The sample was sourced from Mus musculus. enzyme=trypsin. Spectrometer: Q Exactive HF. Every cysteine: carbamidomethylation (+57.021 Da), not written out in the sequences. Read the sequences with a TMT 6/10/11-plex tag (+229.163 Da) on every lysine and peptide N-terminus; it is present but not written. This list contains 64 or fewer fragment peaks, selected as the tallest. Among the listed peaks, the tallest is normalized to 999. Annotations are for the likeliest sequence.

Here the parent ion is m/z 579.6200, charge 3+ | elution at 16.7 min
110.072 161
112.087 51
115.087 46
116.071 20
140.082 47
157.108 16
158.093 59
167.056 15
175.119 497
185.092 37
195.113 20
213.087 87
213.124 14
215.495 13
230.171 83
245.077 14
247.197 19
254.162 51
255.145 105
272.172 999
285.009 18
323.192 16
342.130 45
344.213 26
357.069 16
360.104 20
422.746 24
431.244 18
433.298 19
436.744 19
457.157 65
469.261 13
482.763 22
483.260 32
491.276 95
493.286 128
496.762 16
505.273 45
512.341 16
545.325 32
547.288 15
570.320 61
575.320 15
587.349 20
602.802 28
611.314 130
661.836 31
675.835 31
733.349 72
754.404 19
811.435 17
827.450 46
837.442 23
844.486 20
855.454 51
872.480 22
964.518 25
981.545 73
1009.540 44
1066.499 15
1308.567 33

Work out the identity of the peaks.
y1 175.12
y2 272.17
b1 344.21
b2 431.24
b3 587.35
b6 872.48
b6++ 436.74
b7 1009.54
b7++ 505.27
b9++ 611.31
b10++ 675.84
b11++ 733.35
y1-H2O 157.11
y1-NH3 158.09
y2-H2O 254.16
y2-NH3 255.15
b3-NH3 570.32
b5-NH3 754.40
b6-NH3 855.45
b7-NH3++ 496.76
b9-NH3++ 602.80
a6 844.49
a7 981.55
internal PS 185.09
internal PD 213.09
internal DE 245.08
internal PDE 342.13
internal DED 360.10
internal PDED 457.16
imm. H 110.07
imm. R-NH3 112.09
cleaved tag 230.17

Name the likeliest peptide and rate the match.
  NSRPSTHPDEDPR: very likely

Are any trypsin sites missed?
None present.

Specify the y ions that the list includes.
y1 and y2.

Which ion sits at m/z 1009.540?
The ion observed at m/z 1009.540 is b7. It represents the first 7 residues (NSRPSTH), charge 1+.